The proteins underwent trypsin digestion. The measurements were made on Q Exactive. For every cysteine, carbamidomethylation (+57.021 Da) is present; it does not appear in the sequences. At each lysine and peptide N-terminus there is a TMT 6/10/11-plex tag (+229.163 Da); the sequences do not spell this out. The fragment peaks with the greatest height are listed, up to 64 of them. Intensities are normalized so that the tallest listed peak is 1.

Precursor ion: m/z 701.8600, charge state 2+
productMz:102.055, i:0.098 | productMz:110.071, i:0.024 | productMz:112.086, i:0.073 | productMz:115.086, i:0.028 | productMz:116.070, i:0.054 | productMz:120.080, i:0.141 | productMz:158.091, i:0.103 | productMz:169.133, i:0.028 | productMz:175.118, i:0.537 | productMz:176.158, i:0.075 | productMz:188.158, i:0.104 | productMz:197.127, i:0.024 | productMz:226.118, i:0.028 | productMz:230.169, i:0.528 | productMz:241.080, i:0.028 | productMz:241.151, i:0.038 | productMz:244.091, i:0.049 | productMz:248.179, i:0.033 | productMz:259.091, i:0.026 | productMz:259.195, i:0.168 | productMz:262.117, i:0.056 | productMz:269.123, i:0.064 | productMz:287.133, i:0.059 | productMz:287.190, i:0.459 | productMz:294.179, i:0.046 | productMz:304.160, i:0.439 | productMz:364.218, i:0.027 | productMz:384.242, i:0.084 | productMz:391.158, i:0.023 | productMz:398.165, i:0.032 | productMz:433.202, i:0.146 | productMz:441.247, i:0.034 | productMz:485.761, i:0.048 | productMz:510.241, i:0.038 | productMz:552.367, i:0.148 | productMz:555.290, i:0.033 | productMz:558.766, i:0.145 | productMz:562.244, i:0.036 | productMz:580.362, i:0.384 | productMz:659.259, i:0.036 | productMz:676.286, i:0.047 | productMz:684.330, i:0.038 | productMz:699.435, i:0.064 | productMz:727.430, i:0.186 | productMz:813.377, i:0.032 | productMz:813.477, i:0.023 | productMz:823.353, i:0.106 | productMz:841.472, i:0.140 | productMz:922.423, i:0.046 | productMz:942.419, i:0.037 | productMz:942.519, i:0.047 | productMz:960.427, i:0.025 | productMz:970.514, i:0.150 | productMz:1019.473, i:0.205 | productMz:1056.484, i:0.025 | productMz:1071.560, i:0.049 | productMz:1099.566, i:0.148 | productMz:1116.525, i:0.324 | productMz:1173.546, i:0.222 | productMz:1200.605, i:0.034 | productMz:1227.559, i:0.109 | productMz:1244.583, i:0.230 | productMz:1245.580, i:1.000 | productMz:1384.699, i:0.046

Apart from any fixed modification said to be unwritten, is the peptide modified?
Negative.

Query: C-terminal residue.
Arginine [R].

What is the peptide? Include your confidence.
  GPPVFNEEER (high, 99%)

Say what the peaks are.
- y1, 175.118
- y2, 304.160
- y3, 433.202
- y4, 562.244
- y5, 676.286
- y6, 823.353
- y7, 922.423
- y8, 1019.473
- y8++, 510.241
- y9, 1116.525
- y9++, 558.766
- b1, 287.190
- b2, 384.242
- b4, 580.362
- b5, 727.430
- b6, 841.472
- b7, 970.514
- y1-NH3, 158.091
- y2-NH3, 287.133
- y5-NH3, 659.259
- a1, 259.195
- a4, 552.367
- a5, 699.435
- a6, 813.477
- a7, 942.519
- int PV-CO, 169.133
- int PV, 197.127
- int EE-H2O, 241.080
- int NE, 244.091
- int EE, 259.091
- int FN, 262.117
- int PPV, 294.179
- int FNE, 391.158
- int PPVF, 441.247
- int PPVFN, 555.290
- int PPVFNE, 684.330
- imm(E), 102.055
- imm(R-NH3), 112.086
- imm(F), 120.080
- whole tag, 230.169

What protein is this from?
ethanolamine-phosphate cytidylyltransferase (NEMVEDRAFT_v1g175500, A7SY83), residues 57 to 66.

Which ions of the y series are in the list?
y1, y2, y3, y4, y5, y6, y7, y8 and y9.